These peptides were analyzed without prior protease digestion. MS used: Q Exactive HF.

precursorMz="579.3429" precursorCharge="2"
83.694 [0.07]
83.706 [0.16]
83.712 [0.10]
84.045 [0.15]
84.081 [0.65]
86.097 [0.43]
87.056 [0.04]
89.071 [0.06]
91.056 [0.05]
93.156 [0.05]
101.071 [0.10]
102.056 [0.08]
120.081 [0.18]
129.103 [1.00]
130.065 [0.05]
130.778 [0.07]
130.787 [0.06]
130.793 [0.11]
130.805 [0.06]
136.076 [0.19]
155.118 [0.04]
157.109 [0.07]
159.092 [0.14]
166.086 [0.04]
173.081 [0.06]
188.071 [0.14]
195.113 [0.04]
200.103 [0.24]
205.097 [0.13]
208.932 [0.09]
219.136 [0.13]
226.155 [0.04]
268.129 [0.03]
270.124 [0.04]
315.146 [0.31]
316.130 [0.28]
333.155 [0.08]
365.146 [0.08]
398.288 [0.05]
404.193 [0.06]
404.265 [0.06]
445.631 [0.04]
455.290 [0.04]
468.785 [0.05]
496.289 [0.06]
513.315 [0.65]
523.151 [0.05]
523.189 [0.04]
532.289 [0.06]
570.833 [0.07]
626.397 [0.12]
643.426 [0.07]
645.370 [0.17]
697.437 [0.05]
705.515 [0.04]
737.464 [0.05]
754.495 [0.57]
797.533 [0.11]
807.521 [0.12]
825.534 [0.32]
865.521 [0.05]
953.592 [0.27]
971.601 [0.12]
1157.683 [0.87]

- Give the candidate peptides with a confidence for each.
  RLKDIKAQW, near certain, 99%

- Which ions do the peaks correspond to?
  imm. Q-NH3 (84.045); imm. K-NH3 (84.081); imm. L/I (86.097); imm. Q (101.071); imm. W (159.092); y1 (205.097); y2-H2O (315.146); y2-NH3 (316.130); y2 (333.155); b3 (398.288); y3 (404.193); b7-H2O^2+ (404.265); b8-NH3^2+ (468.785); b4-NH3 (496.289); b4 (513.315); y4 (532.289); precursor-NH3^2+ (570.833); b5 (626.397); y5 (645.370); b6-NH3 (737.464); b6 (754.495); a7 (797.533); b7-H2O (807.521); b7 (825.534); b8 (953.592); precursor (1157.683)

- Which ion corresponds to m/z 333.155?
  That's y2 at m/z 333.155, in other words the last 2 residues (QW), charge 1+.